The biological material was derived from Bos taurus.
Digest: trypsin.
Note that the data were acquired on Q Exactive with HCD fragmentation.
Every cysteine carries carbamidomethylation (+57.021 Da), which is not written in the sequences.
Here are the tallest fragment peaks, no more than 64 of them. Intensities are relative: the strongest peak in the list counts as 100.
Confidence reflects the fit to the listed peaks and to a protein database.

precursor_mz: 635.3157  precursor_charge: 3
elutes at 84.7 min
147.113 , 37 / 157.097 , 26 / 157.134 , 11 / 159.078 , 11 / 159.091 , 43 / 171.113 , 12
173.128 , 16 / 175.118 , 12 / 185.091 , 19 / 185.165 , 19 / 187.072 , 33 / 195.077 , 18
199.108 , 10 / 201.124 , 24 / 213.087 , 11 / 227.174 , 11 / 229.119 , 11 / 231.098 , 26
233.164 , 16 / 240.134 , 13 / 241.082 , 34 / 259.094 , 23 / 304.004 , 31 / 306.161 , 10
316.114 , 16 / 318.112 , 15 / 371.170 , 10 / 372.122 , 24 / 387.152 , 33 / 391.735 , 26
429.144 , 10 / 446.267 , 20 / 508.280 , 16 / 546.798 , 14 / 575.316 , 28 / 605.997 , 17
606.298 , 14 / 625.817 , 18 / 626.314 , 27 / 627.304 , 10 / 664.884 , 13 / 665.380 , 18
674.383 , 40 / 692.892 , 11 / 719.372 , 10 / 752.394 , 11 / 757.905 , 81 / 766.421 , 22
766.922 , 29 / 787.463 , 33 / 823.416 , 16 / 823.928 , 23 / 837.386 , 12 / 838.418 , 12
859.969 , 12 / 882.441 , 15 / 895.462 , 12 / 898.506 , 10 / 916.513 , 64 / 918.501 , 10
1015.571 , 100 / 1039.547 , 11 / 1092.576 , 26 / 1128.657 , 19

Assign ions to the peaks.
147.113 → y1 +K
446.267 → y4 +NGK
575.316 → y5 +E
674.383 → y6 +V
787.463 → y7 +L
916.513 → y8 +E
1015.571 → y9 +V
1128.657 → y10 +I
664.884 → y12²⁺ +EA
757.905 → y14²⁺ +GE
823.416 → y15²⁺ +M
259.094 → b2 +EE
898.506 → y8-H2O
241.082 → b2-H2O
372.122 → b3-H2O
429.144 → b4-H2O
231.098 → a2
159.078 → int(GE-CO)
187.072 → int(GE)
201.124 → int(VE-CO)
229.119 → int(VE)
316.114 → int(GEE)
318.112 → int(EMG)
387.152 → int(GEEA)
665.380 → y12²⁺ 13C

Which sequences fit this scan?
EEMGEEAIVELVENGKK (prob. 0.99)

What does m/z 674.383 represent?
m/z 674.383 represents y6, namely the last 6 residues (VENGKK), charge 1+.

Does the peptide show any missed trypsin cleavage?
1 (after K16).

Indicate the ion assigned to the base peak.
The identity of the m/z 1015.571 peak is y9: the last 9 residues (VELVENGKK), charge 1+.

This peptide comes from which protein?
Myosin-9 (MYH9, F1MQ37), residues 48 to 64.